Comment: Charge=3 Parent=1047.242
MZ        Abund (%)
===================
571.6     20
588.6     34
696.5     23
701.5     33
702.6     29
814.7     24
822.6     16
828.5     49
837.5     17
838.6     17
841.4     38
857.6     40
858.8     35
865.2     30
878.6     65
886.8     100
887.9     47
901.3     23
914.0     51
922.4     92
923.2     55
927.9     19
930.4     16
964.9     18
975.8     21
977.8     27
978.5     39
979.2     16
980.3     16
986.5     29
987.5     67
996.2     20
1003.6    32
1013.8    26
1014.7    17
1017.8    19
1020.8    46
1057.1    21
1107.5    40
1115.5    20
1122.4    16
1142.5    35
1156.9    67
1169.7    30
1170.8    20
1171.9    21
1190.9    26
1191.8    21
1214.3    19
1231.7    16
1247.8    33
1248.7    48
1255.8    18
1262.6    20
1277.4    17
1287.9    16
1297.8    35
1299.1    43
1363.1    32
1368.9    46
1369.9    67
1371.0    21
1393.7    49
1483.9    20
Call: LLEPVYLVEIQAPENALGGIYGVLNQK(+43.01)R [0.35]
Fragment assignments:
588.6  y_4
701.5  y_5
828.5  b_7
857.6  y_7
886.8  y_16^2
922.4  y_17^2
975.8  b_18^2
986.5  y_18^2
1020.8  y_8
1107.5  y_20^2
1142.5  b_21^2
1156.9  y_21^2
1169.7  b_10
1190.9  y_10
1191.8  y_10 isotope
1247.8  y_11
1297.8  b_11
1368.9  b_12

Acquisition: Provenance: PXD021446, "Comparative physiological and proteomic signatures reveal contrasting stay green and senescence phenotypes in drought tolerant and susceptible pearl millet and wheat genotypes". Organisms in this study: Triticum aestivum and [Pennisetum] glaucum subsp. monodii. Conditions of this sample: extract: total protein, SDS-PAGE pre-fractionated, in-gel tryptic digest. The digesting enzyme was trypsin. Acquisition details: instrument LTQ Orbitrap Elite, fragmentation CID. Low-resolution MS/MS; allow 0.5 m/z on fragment masses.